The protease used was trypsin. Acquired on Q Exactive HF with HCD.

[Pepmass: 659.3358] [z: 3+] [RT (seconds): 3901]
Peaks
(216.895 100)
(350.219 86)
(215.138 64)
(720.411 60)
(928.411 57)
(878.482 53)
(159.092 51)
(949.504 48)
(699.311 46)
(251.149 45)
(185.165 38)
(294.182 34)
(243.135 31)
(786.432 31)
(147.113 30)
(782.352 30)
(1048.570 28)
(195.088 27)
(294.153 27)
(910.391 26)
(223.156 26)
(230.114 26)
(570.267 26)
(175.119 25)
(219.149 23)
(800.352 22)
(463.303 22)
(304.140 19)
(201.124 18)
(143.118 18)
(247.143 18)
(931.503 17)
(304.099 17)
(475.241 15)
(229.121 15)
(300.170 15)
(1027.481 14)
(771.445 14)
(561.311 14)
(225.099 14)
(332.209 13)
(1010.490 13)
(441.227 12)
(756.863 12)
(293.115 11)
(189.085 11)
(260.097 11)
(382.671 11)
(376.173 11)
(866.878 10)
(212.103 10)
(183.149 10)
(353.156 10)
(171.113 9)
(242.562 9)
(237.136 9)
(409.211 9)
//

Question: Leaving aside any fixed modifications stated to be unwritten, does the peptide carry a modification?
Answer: None.

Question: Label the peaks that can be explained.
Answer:
147.113: y1+
195.088: b2+
212.103: internal AGT-H2O
230.114: internal AGT
294.153: b3+
441.227: b4+
475.241: internal PMFV
570.267: b5+
699.311: b6+
720.411: y6+
782.352: b7-H2O+
800.352: b7+
878.482: y8+
910.391: b8-H2O+
928.411: b8+
931.503: y9-H2O+
949.504: y9+
1027.481: b9+
1048.570: y10+

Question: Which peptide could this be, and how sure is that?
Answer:
1) GHVFEETQVAGTPMFVVK: high

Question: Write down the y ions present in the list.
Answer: y1, y6, y8, y9 and y10.

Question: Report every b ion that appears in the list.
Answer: b2, b3, b4, b5, b6, b7, b8 and b9.